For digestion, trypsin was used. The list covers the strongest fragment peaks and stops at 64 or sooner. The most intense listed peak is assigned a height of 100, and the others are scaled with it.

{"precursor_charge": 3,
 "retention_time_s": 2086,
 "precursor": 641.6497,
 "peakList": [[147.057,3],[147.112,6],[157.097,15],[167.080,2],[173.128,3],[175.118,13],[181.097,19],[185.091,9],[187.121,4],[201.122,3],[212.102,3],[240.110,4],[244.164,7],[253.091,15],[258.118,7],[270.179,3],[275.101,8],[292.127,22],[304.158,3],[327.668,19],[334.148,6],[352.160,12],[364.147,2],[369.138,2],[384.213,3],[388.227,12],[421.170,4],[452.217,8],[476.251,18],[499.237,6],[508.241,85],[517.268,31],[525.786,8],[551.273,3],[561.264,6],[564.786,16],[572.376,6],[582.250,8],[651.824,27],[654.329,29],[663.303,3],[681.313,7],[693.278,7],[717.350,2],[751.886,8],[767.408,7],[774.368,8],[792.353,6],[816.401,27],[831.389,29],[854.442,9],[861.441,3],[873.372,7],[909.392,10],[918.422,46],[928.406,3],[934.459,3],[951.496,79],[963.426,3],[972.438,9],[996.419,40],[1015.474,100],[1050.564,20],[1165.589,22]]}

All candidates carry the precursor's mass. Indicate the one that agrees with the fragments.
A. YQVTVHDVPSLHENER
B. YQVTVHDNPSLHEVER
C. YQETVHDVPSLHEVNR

The peptide is YQETVHDVPSLHEVNR (C).

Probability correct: 99%
Fragment ions: 157.097 is PS-28 internal | 167.080 is PS-18 internal | 173.128 is TV-28 internal | 175.118 is y1 | 185.091 is PS internal | 201.122 is TV internal | 253.091 is HD internal | 275.101 is b2-17 | 292.127 is b2 | 327.668 is y5^2 | 352.160 is VHD internal | 384.213 is y6^2 | 388.227 is y3 | 421.170 is b3 | 476.251 is y8^2 | 517.268 is y4 | 525.786 is y9^2 | 651.824 is y11^2 | 654.329 is y5 | 751.886 is y13^2 | 767.408 is y6 | 816.401 is y14^2 | 854.442 is y7 | 873.372 is b7 | 951.496 is y8 | 972.438 is b8 | 1050.564 is y9 | 1165.589 is y10